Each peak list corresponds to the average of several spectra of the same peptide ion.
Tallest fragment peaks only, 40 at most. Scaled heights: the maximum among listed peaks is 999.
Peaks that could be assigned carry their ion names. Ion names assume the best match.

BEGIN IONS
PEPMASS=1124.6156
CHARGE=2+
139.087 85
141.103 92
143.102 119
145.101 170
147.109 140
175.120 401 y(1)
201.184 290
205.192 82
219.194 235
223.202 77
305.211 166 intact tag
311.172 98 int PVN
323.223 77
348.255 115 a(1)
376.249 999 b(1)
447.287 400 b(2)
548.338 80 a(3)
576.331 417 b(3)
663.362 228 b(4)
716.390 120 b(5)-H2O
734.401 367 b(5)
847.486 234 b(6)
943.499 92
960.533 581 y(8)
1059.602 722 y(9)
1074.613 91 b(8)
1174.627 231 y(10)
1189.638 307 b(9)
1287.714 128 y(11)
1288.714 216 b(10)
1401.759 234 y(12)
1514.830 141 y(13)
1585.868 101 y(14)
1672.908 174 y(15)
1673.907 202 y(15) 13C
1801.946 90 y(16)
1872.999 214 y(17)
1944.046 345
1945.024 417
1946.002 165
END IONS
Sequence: (itraq8)-AAESALNIDVPVNAQYIR
Confidence: 99%
Mods: an iTRAQ 8-plex tag on the N-terminus; Calculated monoisotopic mass: 2247.2166 Da; Bond coverage: 11 of 17; Protein match: Hydrogenase-2 large chain (hybC, P0ACE0); Protein positions: 75-92; Species: Escherichia coli; Stretches of unproven order: P11-I17

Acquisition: The origin of the sample is Escherichia coli. The data were collected using HCD fragmentation.